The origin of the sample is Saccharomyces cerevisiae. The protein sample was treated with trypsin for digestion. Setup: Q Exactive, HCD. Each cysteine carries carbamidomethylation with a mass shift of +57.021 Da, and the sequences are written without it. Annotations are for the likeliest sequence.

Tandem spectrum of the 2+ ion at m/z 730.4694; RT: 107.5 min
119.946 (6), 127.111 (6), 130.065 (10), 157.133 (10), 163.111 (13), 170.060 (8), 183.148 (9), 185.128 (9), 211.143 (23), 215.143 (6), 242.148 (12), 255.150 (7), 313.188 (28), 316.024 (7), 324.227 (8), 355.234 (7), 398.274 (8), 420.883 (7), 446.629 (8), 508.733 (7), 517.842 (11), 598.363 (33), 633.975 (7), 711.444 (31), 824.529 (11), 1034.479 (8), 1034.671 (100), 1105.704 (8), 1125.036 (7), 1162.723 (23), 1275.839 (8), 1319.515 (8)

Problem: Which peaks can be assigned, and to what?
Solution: a2 (157.133) | int PL-CO (183.148) | b2 (185.128) | int PL (211.143) | int IGA (242.148) | int PLL (324.227) | b4 (355.234) | y10^2 (517.842) | y6 (598.363) | y7 (711.444) | y8 (824.529) | y10 (1034.671) | y11 (1105.704) | y12 (1162.723)

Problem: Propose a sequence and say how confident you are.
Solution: AIIGAPLLLGGPVLR
How sure: 99%

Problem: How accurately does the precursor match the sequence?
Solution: We calculate m/z 730.4716, so the error is -3.0 ppm.